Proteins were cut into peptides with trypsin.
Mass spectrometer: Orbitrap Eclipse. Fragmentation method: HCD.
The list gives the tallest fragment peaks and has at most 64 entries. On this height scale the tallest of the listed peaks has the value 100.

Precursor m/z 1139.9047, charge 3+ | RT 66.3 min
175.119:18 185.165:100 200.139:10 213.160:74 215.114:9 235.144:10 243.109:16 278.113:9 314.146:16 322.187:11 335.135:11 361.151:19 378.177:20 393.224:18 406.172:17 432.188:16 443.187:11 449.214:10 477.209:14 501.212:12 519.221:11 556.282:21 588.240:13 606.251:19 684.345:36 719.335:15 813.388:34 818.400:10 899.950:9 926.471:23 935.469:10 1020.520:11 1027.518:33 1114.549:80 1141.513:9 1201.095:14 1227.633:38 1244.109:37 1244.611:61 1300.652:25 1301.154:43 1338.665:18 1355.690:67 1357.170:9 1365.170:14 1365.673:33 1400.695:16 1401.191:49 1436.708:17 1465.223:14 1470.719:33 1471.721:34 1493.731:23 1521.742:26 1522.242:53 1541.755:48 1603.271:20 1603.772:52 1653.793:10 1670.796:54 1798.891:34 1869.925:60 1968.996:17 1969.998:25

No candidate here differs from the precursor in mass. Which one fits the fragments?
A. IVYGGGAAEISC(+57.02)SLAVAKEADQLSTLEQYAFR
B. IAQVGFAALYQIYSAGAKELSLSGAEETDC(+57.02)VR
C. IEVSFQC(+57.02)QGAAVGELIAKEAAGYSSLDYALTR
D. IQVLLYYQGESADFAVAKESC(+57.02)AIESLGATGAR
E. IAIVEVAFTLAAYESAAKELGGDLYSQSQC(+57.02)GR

Candidate A, IVYGGGAAEISC(+57.02)SLAVAKEADQLSTLEQYAFR.

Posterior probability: 99%
Assignments:
185.165	a2
1114.549	y9
213.160	b2
1355.690	y11
1244.611	y22 2+ M+1
1869.925	y16
1670.796	y14
1522.242	y29 2+ M+1
1603.772	y30 2+ M+1
1401.191	y25 2+ M+1
1541.755	y13
1301.154	y23 2+ M+1
1227.633	y10
1244.109	y22 2+
684.345	y5
1471.721	y12 M+1
1798.891	y15
813.388	y6
1365.673	y24 2+ M+1
1470.719	y12
1027.518	y8
1521.742	y29 2+
1969.998	y17 M+1
1300.652	y23 2+
926.471	y7
556.282	y4
1603.271	y30 2+
361.151	internal-ISC(+57.02)
1338.665	y11-NH3
175.119	y1
393.224	y3
1968.996	y17
1400.695	y25 2+
243.109	internal-GGGA
432.188	internal-C(+57.02)SLA
1365.170	y24 2+
322.187	y2
1020.520	y18 2+
335.135	internal-YGGG
200.139	internal-AK
935.469	y16 2+
818.400	b9
899.950	y15 2+
278.113	internal-YGG